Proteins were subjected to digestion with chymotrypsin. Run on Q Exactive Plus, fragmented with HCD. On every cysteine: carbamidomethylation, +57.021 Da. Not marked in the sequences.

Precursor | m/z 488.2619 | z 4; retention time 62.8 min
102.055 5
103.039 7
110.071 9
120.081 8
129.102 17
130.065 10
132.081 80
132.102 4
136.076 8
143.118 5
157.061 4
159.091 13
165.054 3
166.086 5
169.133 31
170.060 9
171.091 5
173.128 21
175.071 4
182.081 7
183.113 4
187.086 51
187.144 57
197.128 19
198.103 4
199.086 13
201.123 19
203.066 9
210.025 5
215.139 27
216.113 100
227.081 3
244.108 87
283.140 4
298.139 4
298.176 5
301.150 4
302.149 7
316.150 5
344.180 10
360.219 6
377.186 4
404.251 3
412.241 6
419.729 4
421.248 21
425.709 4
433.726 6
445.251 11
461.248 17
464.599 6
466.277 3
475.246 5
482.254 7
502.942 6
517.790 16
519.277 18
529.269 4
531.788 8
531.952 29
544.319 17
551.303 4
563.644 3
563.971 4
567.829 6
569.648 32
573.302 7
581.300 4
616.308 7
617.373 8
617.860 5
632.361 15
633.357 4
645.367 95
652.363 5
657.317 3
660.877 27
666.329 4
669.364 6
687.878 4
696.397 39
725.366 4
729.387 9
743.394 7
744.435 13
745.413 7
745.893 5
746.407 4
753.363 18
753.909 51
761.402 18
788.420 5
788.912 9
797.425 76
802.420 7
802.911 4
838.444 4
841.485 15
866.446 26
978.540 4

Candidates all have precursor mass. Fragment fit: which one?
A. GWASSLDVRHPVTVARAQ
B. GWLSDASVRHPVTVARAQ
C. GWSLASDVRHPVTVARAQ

B: GWLSDASVRHPVTVARAQ.

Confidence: 95%
Labelled peaks: imm(H) at 110.071, imm(W) at 159.091, internal-PV-CO at 169.133, internal-LS-CO at 173.128, internal-SD-CO at 175.071, internal-LS-H2O at 183.113, internal-PV at 197.128, internal-LS at 201.123, internal-SD at 203.066, a2+ at 216.113, b2+ at 244.108, internal-LSD-H2O at 298.139, internal-PVT at 298.176, internal-LSD at 316.150, y8-H2O++ at 412.241, y8++ at 421.248, y4+ at 445.251, y13+++ at 464.599, y14+++ at 502.942, y15+++ at 531.952, y5+ at 544.319, y10++ at 567.829, y16+++ at 569.648, y6+ at 645.367, y12-NH3++ at 652.363, y12++ at 660.877, y13-NH3++ at 687.878, y13++ at 696.397, y7+ at 744.435, y14++ at 753.909, y15-H2O++ at 788.420, b15++ at 788.912, y15++ at 797.425, y8+ at 841.485, y9+ at 978.540